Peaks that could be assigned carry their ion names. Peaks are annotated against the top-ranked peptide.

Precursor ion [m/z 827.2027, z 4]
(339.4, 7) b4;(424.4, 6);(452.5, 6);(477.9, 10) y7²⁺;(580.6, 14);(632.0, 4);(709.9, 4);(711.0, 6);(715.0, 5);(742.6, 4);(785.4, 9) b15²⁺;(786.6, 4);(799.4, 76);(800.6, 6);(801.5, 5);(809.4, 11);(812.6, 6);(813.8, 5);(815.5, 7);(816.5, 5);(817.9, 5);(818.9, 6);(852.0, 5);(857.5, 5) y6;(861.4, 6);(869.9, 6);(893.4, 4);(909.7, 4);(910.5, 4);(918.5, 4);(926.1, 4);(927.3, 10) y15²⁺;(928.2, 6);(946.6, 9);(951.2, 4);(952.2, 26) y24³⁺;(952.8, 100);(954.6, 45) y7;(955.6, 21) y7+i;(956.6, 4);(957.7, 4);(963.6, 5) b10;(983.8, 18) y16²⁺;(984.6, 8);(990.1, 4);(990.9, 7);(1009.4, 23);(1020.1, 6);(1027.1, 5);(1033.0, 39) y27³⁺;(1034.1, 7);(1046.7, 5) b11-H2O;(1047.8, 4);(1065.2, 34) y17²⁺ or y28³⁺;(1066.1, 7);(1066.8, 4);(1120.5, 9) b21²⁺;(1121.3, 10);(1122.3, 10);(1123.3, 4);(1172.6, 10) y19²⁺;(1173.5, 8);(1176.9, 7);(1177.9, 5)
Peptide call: LPAGLPTSLLTLYLDNNKISNIPDEYFKR
Probability correct: 0.99
Formula: C152H241N37O45; Calculated mass: 3304.7707 Da; Share of listed intensity explained: 35%; Bond coverage: 10 of 28; Protein: Lumican (Lum, P51885); Neutral mass: 3304.782 Da; Residues the ladder does not order: L1-P2, A3-G4, P6-L10, T11-Y13, N16-N21, D24-R29

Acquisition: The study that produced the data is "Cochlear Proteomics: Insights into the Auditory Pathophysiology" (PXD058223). Taxon: Mus musculus. Sample details: strain: BALB/c; material: cochlea. Digest: trypsin. The measurements used LTQ Orbitrap Velos as the mass spectrometer and CID for fragmentation. MS2 resolution: low (0.5 m/z tolerance).